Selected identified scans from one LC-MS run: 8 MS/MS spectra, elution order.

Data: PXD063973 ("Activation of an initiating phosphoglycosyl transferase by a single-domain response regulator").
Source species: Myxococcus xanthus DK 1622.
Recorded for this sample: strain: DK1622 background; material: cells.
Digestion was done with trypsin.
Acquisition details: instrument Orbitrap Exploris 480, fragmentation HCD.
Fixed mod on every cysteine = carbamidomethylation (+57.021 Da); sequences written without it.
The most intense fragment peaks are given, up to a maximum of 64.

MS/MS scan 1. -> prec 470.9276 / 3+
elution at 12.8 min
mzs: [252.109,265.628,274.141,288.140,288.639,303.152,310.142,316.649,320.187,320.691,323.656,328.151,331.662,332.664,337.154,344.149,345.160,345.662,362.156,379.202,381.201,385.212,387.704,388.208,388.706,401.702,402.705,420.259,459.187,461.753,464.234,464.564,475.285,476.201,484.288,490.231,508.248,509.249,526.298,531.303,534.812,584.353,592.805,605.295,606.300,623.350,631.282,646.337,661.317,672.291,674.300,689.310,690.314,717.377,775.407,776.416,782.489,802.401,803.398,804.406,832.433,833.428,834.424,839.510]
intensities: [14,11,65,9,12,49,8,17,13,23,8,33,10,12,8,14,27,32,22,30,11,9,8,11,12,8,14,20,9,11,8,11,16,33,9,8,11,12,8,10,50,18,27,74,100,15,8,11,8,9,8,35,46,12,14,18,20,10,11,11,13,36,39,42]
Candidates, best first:
#1 DGAVTQGPATRPLK (high)
Chemical formula: C60H103N19O20; Protein: Iron-sulfur cluster-binding protein, Rieske family (MXAN_7381, Q1CVT5); Order taken from the database: D1-V4, P8-K14
Explained peaks: y8++ = 420.259; y9-H2O++ = 475.285; y9++ = 484.288; y10-NH3++ = 526.298; y10++ = 534.812; y7+ = 782.489; y8+ = 839.510
Another precursor seems to contribute: SHHNVGGLPETMK, charge 3, m/z 469.57; its peaks: b3+ = 362.156; y3+ = 379.202; b4+ = 476.201; y5+ = 605.295; b7+ = 689.310; y7+ = 775.407; b8+ = 802.401

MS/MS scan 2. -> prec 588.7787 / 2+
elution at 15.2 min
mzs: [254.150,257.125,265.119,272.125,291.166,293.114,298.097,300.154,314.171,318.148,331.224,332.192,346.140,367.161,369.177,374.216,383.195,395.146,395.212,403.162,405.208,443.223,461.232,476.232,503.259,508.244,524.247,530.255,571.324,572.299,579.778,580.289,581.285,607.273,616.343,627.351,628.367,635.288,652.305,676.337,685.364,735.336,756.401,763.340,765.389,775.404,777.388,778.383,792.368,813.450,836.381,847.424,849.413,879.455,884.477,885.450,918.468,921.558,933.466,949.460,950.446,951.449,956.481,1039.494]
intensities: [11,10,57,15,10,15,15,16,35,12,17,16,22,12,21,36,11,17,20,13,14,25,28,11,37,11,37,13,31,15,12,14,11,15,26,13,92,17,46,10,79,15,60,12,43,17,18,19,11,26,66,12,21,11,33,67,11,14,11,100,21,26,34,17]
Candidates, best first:
#1 HCDFVINSGK (high)
Chemical formula: C50H77N15O16S; Protein: FHA domain protein (MXAN_3104, Q1D7R6); Order taken from the database: D3-I6, S8-K10
Explained peaks: y3+ = 291.166; b2+ = 298.097; y4+ = 405.208; y8+ = 879.455; y9+ = 1039.494

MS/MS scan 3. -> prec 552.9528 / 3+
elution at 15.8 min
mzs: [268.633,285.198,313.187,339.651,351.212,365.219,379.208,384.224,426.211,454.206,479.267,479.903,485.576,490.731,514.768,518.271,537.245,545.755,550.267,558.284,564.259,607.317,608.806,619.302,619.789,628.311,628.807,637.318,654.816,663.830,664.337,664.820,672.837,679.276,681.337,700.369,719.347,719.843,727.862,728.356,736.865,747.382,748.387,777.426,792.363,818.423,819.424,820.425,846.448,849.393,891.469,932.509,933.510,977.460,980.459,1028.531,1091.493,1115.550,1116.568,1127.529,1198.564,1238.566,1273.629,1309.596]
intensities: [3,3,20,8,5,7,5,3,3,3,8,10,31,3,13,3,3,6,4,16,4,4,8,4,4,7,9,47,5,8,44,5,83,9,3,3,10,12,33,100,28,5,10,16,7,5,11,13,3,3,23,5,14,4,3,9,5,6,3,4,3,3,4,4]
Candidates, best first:
#1 ALQAGTSHNLGQNFAK (very high)
Chemical formula: C71H113N23O23; Protein: Proline--tRNA ligase (proS, Q1CXV1); Order taken from the database: A1-L2, F14-K16
Explained peaks: b3+ = 313.187; y3+ = 365.219; b4+ = 384.224; y4+ = 479.267; y9++ = 514.768; y10++ = 558.284; y5+ = 607.317; y11++ = 608.806; y12-H2O++ = 628.311; y12-NH3++ = 628.807; y12++ = 637.318; y13-H2O++ = 663.830; y6+ = 664.337; y13++ = 672.837; y14-H2O++ = 727.862; y14-NH3++ = 728.356; y14++ = 736.865; y7+ = 777.426; y8+ = 891.469; y9+ = 1028.531; y10+ = 1115.550; y12+ = 1273.629

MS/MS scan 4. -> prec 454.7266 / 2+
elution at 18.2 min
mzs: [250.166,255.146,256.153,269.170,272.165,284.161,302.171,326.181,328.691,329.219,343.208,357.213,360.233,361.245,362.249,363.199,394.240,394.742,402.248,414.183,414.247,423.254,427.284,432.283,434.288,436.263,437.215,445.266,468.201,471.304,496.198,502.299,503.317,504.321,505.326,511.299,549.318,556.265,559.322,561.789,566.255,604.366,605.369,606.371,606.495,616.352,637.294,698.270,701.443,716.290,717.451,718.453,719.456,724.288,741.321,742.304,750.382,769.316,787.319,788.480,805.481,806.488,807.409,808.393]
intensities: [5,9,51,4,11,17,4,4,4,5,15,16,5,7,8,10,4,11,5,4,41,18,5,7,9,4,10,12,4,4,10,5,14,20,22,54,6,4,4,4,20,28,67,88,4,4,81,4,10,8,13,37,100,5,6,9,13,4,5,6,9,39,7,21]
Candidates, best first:
#1 TGIAEFDR (high)
Chemical formula: C39H61N11O14; Protein: DNA repair protein RadA (radA, Q1DCW0); Order taken from the database: F6-R8
Explained peaks: b3+ = 272.165; y3+ = 437.215; y4+ = 566.255; y5+ = 637.294; y6+ = 750.382; y7+ = 807.409
Another precursor seems to contribute: TSLTAAITK, charge 2, m/z 453.27; its peaks: b3+ = 302.171; y3+ = 361.245; y4+ = 432.283; y5+ = 503.317; y6+ = 604.366; y7+ = 717.451

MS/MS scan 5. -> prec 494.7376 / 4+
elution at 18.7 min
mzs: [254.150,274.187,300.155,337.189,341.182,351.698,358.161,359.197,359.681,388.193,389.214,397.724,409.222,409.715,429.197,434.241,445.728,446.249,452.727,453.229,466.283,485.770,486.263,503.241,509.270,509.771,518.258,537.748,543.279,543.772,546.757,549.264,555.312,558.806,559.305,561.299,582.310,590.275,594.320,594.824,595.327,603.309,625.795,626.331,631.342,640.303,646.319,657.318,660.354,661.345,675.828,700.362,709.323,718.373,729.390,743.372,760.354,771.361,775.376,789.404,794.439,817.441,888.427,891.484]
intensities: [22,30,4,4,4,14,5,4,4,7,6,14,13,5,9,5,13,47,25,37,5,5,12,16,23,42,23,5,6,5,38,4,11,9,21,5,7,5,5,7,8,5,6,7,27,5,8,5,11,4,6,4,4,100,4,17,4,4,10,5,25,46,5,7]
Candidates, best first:
#1 IEDALDNLSDTEGHYKR (high)
Chemical formula: C83H130N24O32; Protein: MJ0042 family finger-like domain/tetratricopeptide repeat protein (MXAN_1942, Q1DAZ3); Order taken from the database: I1-D3, L5-D6, G13-H14, Y15-R17
Explained peaks: b3+ = 358.161; b4+ = 429.197; y7++ = 445.728; y3+ = 466.283; y8++ = 503.241; y9-H2O++ = 537.748; y9++ = 546.757; y10++ = 603.309; b6+ = 657.318; y5+ = 660.354; y12-NH3++ = 709.323; b7+ = 771.361; y6+ = 789.404
Another precursor seems to contribute: ATVSLEDVR, charge 2, m/z 495.27; its peaks: y2+ = 274.187; y3+ = 389.214; y4+ = 518.258; y5+ = 631.342; y6+ = 718.373; y7+ = 817.441

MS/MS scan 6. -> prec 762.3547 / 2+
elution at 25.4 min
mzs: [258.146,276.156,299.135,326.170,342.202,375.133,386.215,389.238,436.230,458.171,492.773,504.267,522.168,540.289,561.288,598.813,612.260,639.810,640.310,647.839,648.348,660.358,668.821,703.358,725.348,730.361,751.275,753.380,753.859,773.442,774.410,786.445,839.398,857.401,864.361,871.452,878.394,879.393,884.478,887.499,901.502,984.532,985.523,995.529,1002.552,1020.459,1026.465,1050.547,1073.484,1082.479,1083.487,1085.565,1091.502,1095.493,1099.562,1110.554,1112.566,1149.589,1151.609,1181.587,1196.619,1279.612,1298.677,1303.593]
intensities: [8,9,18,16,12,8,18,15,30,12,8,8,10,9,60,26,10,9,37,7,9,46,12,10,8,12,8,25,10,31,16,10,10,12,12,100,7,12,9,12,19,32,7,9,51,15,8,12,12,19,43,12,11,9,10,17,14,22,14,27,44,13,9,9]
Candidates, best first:
#1 AGDMM[Oxidation]TQIVGDLEK (very high)
Chemical formula: C62H106N16O24S2; Protein: Type III secretion apparatus protein, YscI/HrpB family (MXAN_2438, Q1D9L5); Order taken from the database: A1-M4, E13-K14
Explained peaks: y2-H2O+ = 258.146; y2+ = 276.156; b4+ = 375.133; y3+ = 389.238; b5-CH4SO+ = 458.171; y9-H2O++ = 492.773; y4+ = 504.267; b5+ = 522.168; y5+ = 561.288; y6+ = 660.358; parent-CH4SO++ = 730.361; b7+ = 751.275; y7+ = 773.442; b8+ = 864.361; y8-NH3+ = 884.478; y8+ = 901.502; y9-H2O+ = 984.532; y9-NH3+ = 985.523; y9+ = 1002.552; b10+ = 1020.459; y10+ = 1149.589
Another precursor seems to contribute: LATGVGDEGGYAPDLPANEEALK, charge 3, m/z 763.04; its peaks: y6+ = 703.358; b10+ = 857.401; y8+ = 871.452; b12+ = 1091.502; y10+ = 1099.562; y11+ = 1196.619

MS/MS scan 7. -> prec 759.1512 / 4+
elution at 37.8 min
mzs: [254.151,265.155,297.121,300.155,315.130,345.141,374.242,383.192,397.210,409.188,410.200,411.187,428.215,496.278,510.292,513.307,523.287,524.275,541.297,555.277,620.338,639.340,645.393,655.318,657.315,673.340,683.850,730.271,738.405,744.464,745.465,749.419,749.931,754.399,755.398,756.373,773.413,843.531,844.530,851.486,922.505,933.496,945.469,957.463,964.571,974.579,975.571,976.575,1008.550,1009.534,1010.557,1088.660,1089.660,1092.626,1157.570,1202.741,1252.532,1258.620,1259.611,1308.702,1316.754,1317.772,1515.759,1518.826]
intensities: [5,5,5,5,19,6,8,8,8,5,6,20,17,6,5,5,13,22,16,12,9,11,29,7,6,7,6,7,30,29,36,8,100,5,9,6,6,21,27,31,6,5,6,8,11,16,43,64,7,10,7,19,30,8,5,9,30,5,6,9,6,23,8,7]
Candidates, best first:
#1 GTVTTVPNREDLTMPISEQLIVELYSK (high)
Chemical formula: C133H221N33O45S; Protein: Small ribosomal subunit protein uS4A (rpsD1, Q1D749); Order taken from the database: G1-N8, R9-M14, P15-I16, S17-E18, Y25-K27
Explained peaks: y3+ = 397.210; y4+ = 510.292; b6-H2O+ = 541.297; y5+ = 639.340; b13-H2O++ = 683.850; y6+ = 738.405; y19+++ = 755.398; y7+ = 851.486; y8+ = 964.571; y9+ = 1092.626; y11+ = 1308.702; b14+ = 1515.759; y13+ = 1518.826
Another precursor seems to contribute: QADLLMVVGTINLK, charge 2, m/z 757.93; its peaks: b3+ = 315.130; y3+ = 374.242; b4+ = 428.215; y6+ = 645.393; y7+ = 744.464; y8+ = 843.531

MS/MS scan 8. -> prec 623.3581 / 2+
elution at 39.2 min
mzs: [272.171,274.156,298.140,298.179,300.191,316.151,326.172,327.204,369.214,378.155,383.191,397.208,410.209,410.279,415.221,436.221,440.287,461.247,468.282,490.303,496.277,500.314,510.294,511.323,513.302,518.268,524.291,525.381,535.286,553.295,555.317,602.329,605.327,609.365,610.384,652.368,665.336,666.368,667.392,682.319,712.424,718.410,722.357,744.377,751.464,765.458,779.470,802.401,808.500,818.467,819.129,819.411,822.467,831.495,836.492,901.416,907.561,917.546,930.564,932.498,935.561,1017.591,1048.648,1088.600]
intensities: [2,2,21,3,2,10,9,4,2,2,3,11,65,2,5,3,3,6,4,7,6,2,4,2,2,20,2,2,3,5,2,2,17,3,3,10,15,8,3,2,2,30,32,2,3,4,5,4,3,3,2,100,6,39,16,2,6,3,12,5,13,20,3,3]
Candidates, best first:
#1 DLSVLLDTITR (very high)
Chemical formula: C54H96N14O19; Protein: histidine kinase (asgD, Q1CWW4); Order taken from the database: D1-L2, T8-R11
Explained peaks: b3-H2O+ = 298.140; internal LSV = 300.191; b3+ = 316.151; b4-H2O+ = 397.208; b4+ = 415.221; y4+ = 490.303; b5-H2O+ = 510.294; y5+ = 605.327; y6+ = 718.410; y7+ = 831.495; y8+ = 930.564; y9+ = 1017.591
Another precursor seems to contribute: LGLPEVGLGVIPGFGGTQR, charge 3, m/z 623.02; its peaks: y4+ = 461.247; y5+ = 518.268; b6+ = 609.365; y6+ = 665.336; y7+ = 722.357; b8+ = 779.470; y8+ = 819.411; b9+ = 836.492; y9+ = 932.498; b10+ = 935.561; b11+ = 1048.648